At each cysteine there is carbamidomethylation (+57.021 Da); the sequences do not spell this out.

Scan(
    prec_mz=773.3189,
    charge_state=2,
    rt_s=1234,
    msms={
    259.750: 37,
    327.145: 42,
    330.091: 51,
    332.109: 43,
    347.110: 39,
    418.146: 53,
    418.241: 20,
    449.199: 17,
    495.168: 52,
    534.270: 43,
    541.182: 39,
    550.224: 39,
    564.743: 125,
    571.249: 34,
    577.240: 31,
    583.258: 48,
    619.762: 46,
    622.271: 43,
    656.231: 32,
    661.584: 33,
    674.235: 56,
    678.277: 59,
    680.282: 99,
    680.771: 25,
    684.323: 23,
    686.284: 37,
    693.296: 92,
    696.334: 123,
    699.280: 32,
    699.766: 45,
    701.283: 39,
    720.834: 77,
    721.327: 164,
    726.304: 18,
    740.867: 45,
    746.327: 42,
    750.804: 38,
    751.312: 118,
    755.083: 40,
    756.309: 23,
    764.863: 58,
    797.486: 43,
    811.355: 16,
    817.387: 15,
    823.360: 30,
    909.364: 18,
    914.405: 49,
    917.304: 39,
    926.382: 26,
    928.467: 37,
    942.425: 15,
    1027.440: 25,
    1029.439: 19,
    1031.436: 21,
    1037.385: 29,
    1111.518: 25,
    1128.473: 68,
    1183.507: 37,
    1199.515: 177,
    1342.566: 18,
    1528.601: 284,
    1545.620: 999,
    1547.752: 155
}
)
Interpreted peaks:
418.241 → y3
696.334 → y5
811.355 → y6
926.382 → y7
1027.440 → y8
1128.473 → y9
564.743 → y9++
1199.515 → y10
680.282 → y11++
418.146 → b3
909.364 → y7-NH3
1545.620 → p
Potential peptides:
1. WCATTDDYDRDK | 0.99
PTMs: only the fixed ones; Chemical formula: C64H92N18O25S; Calculated monoisotopic mass: 1544.6202 Da; Share of listed intensity explained: 41%; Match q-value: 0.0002; Observed mass: 1544.623 Da; Order not fixed by the main ion series: Y8-D9, R10-K12

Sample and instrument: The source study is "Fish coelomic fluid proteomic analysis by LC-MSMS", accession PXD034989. The peptides come from proteins digested with trypsin. Measured on timsTOF Pro.